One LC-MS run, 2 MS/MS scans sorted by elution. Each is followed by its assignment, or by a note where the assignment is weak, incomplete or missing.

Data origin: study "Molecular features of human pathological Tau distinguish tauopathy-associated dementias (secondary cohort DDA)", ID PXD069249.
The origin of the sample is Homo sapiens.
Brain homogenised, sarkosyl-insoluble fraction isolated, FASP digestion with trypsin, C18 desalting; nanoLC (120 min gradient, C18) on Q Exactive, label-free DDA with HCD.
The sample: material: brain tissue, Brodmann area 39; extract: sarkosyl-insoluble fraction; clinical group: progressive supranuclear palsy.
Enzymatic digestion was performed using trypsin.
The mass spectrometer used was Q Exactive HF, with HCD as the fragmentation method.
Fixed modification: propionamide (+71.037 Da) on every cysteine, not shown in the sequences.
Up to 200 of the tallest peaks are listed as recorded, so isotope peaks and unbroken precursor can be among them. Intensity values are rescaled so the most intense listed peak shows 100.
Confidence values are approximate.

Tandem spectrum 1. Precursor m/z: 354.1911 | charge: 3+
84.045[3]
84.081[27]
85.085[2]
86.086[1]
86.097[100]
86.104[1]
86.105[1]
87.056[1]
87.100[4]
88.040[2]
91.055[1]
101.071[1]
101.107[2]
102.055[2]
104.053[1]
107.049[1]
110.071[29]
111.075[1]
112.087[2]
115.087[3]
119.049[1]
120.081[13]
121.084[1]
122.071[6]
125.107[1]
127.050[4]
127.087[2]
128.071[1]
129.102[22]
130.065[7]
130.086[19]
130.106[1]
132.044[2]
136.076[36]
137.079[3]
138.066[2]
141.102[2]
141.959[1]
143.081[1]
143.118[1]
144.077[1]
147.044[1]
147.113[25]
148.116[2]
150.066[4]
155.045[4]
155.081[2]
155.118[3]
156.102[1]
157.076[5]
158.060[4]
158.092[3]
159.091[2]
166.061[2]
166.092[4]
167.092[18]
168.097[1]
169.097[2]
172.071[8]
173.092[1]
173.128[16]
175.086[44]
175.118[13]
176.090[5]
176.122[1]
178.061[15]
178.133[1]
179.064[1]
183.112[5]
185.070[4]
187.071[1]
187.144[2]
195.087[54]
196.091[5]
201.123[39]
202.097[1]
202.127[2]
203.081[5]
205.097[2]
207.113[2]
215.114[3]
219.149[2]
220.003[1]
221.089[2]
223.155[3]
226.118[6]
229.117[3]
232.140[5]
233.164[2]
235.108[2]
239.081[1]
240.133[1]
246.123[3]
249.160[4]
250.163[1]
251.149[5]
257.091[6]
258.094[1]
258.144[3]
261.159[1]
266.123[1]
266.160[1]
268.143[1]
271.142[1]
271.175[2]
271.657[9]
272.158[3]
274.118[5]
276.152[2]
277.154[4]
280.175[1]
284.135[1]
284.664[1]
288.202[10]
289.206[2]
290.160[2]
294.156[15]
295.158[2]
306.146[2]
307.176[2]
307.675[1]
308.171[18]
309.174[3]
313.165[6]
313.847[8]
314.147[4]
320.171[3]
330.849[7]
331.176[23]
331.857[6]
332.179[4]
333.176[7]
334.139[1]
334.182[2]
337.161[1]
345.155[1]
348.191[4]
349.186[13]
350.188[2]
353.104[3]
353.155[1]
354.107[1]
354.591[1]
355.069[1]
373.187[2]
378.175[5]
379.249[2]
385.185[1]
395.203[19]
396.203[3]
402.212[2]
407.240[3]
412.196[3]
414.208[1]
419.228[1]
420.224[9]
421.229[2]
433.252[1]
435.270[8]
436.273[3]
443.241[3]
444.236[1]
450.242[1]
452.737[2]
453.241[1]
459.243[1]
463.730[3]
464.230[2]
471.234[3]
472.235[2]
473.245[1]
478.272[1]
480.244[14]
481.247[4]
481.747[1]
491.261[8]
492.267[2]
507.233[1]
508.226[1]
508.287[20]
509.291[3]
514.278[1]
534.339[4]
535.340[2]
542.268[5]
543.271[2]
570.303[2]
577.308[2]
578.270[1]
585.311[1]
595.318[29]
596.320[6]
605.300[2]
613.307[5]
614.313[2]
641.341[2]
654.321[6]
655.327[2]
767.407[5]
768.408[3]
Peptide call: VGHLYAAW(ox)K
Confidence: likely
Measured neutral mass: 1059.551 Da
Peak labels: 84.08: imm K-17; 85.09: imm K-17+i; 86.10: imm L/I; 101.11: imm K; 110.07: imm H; 111.08: imm H+i; 129.10: a2; 130.09: y1-17; 130.11: a2+i; 136.08: imm Y; 137.08: imm Y+i; 147.11: y1; 148.12: y1+i; 159.09: imm W; 266.16: a3; 294.16: b3; 295.16: b3+i; 306.15: internal YAA; 308.17: internal GHL; 309.17: internal GHL+i; 331.18: y2-18; 332.18: y2-18+i; 345.16: internal AAW(ox); 348.19: internal LYA; 349.19: y2; 350.19: y2+i; 402.21: y3-18; 407.24: b4; 419.23: internal LYAA; 420.22: y3; 421.23: y3+i; 452.74: y7(2+); 453.24: y7(2+)+i; 471.23: internal GHLY; 472.24: internal GHLY+i; 491.26: y4; 492.27: y4+i; 570.30: b5; 641.34: b6; 654.32: y5; 655.33: y5+i; 767.41: y6; 768.41: y6+i

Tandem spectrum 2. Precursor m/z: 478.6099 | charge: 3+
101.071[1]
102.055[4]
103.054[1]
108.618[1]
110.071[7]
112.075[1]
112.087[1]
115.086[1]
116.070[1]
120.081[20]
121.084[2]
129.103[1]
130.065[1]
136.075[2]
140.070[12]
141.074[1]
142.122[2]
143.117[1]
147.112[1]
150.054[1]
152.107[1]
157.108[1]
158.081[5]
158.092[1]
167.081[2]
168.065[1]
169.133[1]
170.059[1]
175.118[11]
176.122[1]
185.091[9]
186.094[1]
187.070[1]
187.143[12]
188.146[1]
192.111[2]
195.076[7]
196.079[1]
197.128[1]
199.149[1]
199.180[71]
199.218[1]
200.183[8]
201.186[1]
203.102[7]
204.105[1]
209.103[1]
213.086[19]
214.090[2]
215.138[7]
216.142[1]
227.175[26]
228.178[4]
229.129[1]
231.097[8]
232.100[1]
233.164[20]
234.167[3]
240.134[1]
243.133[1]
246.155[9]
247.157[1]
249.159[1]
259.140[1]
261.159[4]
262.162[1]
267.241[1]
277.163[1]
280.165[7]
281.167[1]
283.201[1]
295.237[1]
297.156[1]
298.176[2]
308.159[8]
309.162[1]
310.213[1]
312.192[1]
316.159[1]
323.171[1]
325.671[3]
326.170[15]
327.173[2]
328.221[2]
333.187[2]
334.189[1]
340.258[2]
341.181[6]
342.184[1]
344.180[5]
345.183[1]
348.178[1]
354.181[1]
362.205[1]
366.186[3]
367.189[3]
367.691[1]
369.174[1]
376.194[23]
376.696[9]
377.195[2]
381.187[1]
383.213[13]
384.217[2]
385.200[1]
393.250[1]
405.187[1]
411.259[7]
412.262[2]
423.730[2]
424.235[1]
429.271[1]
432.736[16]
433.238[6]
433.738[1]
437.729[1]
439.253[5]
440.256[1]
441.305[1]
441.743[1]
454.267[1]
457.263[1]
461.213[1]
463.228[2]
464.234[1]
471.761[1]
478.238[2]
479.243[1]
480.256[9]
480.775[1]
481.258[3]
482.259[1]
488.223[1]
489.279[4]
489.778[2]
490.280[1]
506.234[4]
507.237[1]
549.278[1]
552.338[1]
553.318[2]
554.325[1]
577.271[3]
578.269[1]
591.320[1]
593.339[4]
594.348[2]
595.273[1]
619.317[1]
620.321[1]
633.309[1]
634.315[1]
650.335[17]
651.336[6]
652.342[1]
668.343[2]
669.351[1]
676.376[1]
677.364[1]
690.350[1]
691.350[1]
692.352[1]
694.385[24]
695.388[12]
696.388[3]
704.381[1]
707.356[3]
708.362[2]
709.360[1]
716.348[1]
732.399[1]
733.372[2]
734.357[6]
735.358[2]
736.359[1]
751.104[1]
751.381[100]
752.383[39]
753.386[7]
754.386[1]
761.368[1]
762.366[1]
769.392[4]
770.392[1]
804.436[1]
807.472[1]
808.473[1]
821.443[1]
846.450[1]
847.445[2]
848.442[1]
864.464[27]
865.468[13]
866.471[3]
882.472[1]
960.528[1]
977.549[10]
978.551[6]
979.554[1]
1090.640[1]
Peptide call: ETLILITN(-nh3)GLHAR
Confidence: likely
Measured neutral mass: 1432.808 Da
Peak labels: 102.06: a1; 110.07: imm H; 112.09: imm R-17; 157.11: y1-18; 158.09: y1-17; 175.12: y1; 176.12: y1+i; 187.14: internal TL-28; 188.15: internal TL-28+i; 192.11: y3(2+); 197.13: internal TL-18; 199.18: internal LI-28; 200.18: internal LI-28+i; 201.19: internal LI-28+2i; 203.10: a2; 204.11: a2+i; 209.10: internal HA; 213.09: b2-18; 214.09: b2-18+i; 215.14: internal TL; 216.14: internal TL+i; 227.18: internal LI; 228.18: internal LI+i; 229.13: y2-17; 231.10: b2; 232.10: b2+i; 246.16: y2; 247.16: y2+i; 277.16: y5(2+); 310.21: internal TLI-18; 325.67: y6(2+); 326.17: b3-18; 327.17: b3-18+i; 328.22: internal TLI; 340.26: internal LIL; 344.18: b3; 345.18: b3+i; 366.19: y3-17; 369.17: internal ITN(-nh3)G; 376.19: y7(2+); 376.70: y7(2+)+i; 377.20: y7(2+)+2i; 383.21: y3; 384.22: y3+i; 405.19: internal N(-nh3)GLH; 423.73: y8-18(2+); 424.24: y8-18(2+)+i; 429.27: a4; 432.74: y8(2+); 433.24: y8(2+)+i; 433.74: y8(2+)+2i; 439.25: b4-18; 440.26: b4-18+i; 441.31: internal TLIL; 457.26: b4; 489.28: y9(2+); 489.78: y9(2+)+i; 490.28: y9(2+)+2i; 552.34: b5-18; 553.32: y5; 554.33: y5+i; 633.31: y6-17; 634.32: y6-17+i; 650.34: y6; 651.34: y6+i; 652.34: y6+2i; 733.37: y7-18; 734.36: y7-17; 735.36: y7-17+i; 736.36: y7-17+2i; 751.38: y7; 752.38: y7+i; 753.39: y7+2i; 754.39: y7+3i; 846.45: y8-18; 847.45: y8-17; 848.44: y8-17+i; 864.46: y8; 865.47: y8+i; 866.47: y8+2i; 960.53: y9-17; 977.55: y9; 978.55: y9+i; 979.55: y9+2i; 1090.64: y10